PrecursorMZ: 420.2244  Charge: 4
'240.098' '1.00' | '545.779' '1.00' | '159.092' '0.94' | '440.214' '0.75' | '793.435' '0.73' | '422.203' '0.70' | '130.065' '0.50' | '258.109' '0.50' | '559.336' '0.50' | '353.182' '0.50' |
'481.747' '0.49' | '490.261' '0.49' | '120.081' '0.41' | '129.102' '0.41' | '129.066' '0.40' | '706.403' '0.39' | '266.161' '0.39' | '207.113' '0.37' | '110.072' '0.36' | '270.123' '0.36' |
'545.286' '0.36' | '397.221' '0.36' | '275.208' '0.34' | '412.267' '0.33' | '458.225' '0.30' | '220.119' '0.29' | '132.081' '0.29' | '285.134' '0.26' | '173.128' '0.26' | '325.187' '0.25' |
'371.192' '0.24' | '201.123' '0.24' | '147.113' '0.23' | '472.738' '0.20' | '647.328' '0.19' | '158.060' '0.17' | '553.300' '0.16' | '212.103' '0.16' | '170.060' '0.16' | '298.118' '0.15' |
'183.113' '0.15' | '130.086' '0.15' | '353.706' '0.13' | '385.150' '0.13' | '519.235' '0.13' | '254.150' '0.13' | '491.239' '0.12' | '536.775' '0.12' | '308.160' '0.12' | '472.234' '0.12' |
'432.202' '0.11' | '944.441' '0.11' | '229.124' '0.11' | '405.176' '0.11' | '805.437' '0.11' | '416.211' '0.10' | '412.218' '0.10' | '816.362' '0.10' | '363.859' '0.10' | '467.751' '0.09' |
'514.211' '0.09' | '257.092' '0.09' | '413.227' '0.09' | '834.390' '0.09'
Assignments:
147.113 → y1
275.208 → y2
412.267 → y3
559.336 → y4
706.403 → y5
353.706 → y5²⁺
793.435 → y6
397.221 → y6²⁺
490.261 → y7²⁺
258.109 → b2
371.192 → b3
458.225 → b4
129.102 → y1-H2O
130.086 → y1-NH3
481.747 → y7-NH3²⁺
545.286 → y8-H2O²⁺
545.779 → y8-NH3²⁺
240.098 → b2-H2O
353.182 → b3-H2O
440.214 → b4-H2O
553.300 → b5-H2O
173.128 → int(LS-CO)
183.113 → int(LS-H2O)
201.123 → int(LS)
266.161 → int(HK)
285.134 → int(FH)
413.227 → int(FHK)
432.202 → int(FFH)
519.235 → int(SFFH)
110.072 → Imm-H
120.081 → Imm-F
159.092 → Imm-W
Rank 1: EQLSIQWSFFHKK 99%
Theoretical neutral mass: 1676.8675 Da | Error: +0.6 ppm | Intensity explained: 67% | Backbone bonds with an ion: 10 of 12 | Protein's organism: Homo sapiens | Measured neutral mass: 1676.868 Da

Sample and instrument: The sample derives from Homo sapiens. Protease: trypsin. These are HCD spectra.